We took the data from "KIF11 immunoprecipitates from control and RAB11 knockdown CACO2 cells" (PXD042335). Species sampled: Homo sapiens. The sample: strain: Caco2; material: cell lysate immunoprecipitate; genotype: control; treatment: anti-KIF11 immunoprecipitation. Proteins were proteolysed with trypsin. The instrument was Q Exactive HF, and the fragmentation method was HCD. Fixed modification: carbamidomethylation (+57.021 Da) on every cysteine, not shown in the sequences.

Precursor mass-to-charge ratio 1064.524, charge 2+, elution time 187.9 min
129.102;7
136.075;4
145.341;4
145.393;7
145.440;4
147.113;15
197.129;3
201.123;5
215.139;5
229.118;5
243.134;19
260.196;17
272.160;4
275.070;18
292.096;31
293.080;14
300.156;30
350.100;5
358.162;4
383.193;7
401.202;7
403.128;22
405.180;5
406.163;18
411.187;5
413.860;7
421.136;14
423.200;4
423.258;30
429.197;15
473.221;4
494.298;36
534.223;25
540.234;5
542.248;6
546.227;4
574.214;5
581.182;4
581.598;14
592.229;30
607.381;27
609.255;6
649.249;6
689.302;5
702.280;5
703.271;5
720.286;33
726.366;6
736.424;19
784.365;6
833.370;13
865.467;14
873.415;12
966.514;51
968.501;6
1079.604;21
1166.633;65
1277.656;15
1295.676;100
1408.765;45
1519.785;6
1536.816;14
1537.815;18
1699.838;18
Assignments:
  147.113 y1 +K
  260.196 y2 +L
  423.258 y3 +Y
  494.298 y4 +A
  607.381 y5 +L
  736.424 y6 +E
  865.467 y7 +E
  966.514 y8 +T
  1079.604 y9 +L
  1166.633 y10 +S
  1295.676 y11 +E
  1408.765 y12 +I
  1536.816 y13 +Q
  1699.838 y14 +M[Dioxidation]
  300.156 b3 +ADL
  429.197 b4 +E
  592.229 b5 +M[Dioxidation]
  720.286 b6 +Q
  833.370 b7 +I
  129.102 y1-18
  1277.656 y11-18
  1519.785 y13-17
  411.187 b4-18
  574.214 b5-18
  702.280 b6-18
  272.160 a3
  401.202 a4
  197.129 int. LT-18
  201.123 int. SL
  215.139 int. LT
  229.118 int. DL
  243.134 int. LE
  275.070 int. EM[Dioxidation]-18
  292.096 int. M[Dioxidation]Q
  293.080 int. EM[Dioxidation]
  358.162 int. DLE
  403.128 int. EM[Dioxidation]Q-18
  405.180 int. M[Dioxidation]QI
  406.163 int. LEM[Dioxidation]
  421.136 int. EM[Dioxidation]Q
  473.221 int. LTEE
  534.223 int. LEM[Dioxidation]Q
  136.075 imm Y
  1537.815 y13 isotope
Sequences that fit:
* ADLEM[Dioxidation]QIESLTEELAYLK 90%
Chemical formula: C92H150N20O35S; Calculated mass: 2127.0293 Da; Intensity explained: 87%; Backbone bonds with an ion: 15 of 17; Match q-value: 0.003; Source protein: Keratin, type I cytoskeletal 10 (KRT10, P13645); Protein positions: 267-284